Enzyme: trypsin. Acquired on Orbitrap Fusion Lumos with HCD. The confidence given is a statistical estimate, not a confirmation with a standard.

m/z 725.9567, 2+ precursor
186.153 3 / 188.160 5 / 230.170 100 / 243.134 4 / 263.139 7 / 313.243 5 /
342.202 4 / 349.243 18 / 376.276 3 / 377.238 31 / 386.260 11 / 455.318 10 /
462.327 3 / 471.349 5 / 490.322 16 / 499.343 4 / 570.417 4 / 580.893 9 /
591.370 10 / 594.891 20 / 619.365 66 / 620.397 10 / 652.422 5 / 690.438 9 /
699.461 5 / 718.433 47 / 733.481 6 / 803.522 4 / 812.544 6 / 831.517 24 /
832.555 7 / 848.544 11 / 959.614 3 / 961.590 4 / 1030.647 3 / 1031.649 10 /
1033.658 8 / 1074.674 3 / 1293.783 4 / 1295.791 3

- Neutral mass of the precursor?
  Computed: 1449.899 Da. Method: (m/z − 1.00728) × 2.

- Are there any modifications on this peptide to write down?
  Yes, it carries a TMT 6/10/11-plex tag on the N-terminus and a TMT 6/10/11-plex tag on K6.

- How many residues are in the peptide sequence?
  Peptide length = 8 residues.

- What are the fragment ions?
  230.170 (cleaved tag), 243.134 (internal LE), 263.139 (y2), 342.202 (internal LEV), 349.243 (a1), 377.238 (b1), 455.318 (internal K(tmt)P), 462.327 (a2), 471.349 (internal IK(tmt)), 490.322 (b2), 570.417 (internal VIK(tmt)), 591.370 (a3), 594.891 (b6++), 619.365 (b3), 620.397 (y3), 690.438 (a4), 699.461 (internal EVIK(tmt)), 718.433 (b4), 733.481 (y4), 803.522 (a5), 831.517 (b5), 832.555 (y5), 961.590 (y6), 1074.674 (y7)

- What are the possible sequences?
  #1 (tmt)-FLEVIK(tmt)PF - 99%

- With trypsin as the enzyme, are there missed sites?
  No missed cleavages.

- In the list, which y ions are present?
  y2, y3, y4, y5, y6 and y7.

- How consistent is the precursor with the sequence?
  The calculated value is m/z 725.9573, and the resulting error is -0.9 ppm.